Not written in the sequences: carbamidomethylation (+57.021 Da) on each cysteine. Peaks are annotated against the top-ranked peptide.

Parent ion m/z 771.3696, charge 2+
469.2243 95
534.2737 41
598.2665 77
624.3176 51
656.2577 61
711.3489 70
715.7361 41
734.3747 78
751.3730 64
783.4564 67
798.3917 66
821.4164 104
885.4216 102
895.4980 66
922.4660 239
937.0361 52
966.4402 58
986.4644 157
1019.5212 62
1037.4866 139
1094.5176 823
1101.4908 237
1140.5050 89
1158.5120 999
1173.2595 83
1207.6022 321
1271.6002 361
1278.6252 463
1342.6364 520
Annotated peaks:
* 1158.5120 = y10+
* 1094.5176 = y10-CH4SO+
* 1342.6364 = y12+
* 1271.6002 = y11+
* 1207.6022 = y11-CH4SO+
* 922.4660 = y8-CH4SO+
* 1101.4908 = y9+
* 986.4644 = y8+
* 1037.4866 = y9-CH4SO+
* 821.4164 = y7-CH4SO+
* 885.4216 = y7+
* 469.2243 = y3+
* 1140.5050 = y10-H2O+
* 598.2665 = y4+
* 711.3489 = y5+
* 798.3917 = y6+
Leading candidate: AQALGDTSSLEFM[Oxidation]R (firm)
Molecular formula: C64H104N18O24S; Theoretical neutral mass: 1540.7192 Da; Precursor mass error: +3.6 ppm; Share of listed intensity explained: 79%; Cleavages seen: 10 of 13; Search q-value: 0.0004

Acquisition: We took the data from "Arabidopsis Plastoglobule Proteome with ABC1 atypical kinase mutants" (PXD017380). Origin (species): Arabidopsis thaliana. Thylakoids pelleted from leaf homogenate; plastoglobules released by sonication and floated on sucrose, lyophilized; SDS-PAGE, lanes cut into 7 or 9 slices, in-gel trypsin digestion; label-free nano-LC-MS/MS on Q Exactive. The sample: strain: Col-0; time: 2.5 weeks growth; medium: soil, 16 hour photoperiod. Proteins were cut into peptides with trypsin. The data come from Q Exactive.